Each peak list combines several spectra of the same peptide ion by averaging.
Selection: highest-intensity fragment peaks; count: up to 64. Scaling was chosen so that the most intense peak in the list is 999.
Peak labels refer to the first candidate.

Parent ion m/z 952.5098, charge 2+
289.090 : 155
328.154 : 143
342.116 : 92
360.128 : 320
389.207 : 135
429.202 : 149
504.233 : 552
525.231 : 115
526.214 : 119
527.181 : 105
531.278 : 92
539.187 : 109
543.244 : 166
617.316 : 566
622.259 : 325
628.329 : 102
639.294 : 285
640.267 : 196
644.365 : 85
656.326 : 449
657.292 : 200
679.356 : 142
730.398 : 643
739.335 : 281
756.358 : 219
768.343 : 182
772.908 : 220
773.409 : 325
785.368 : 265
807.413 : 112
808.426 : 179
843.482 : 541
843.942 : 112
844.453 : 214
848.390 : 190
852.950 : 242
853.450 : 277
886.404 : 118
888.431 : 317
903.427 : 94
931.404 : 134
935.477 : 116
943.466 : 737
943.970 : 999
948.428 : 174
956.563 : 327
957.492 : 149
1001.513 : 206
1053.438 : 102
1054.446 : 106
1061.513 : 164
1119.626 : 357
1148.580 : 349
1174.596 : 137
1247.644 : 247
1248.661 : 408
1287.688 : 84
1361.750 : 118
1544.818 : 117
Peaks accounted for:
328.154 → b3
389.207 → y3
429.202 → b4
504.233 → y4
525.231 → b5-H2O
526.214 → b5-NH3
543.244 → b5
617.316 → y5
628.329 → a6
639.294 → b6-NH3
656.326 → b6
730.398 → y6
768.343 → b7-NH3
785.368 → b7
843.482 → y7
843.942 → y14-H2O(2+)
844.453 → y14-H2O(2+)+i
852.950 → y14(2+)
853.450 → y14(2+)+i
931.404 → b8-NH3
948.428 → b8
956.563 → y8
1061.513 → b9
1119.626 → y9
1174.596 → b10
1248.661 → y10
1361.750 → y11
Interpretation: AQQTNLEYLLLLDVDR (99%)
Elemental formula: C84H138N22O28; Intensity explained: 50%; Cleavages seen: 12 of 15; Residues the ladder does not order: A1-Q2, V14-R16

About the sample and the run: The biological source of the sample is Zea mays. Fragmentation used: CID.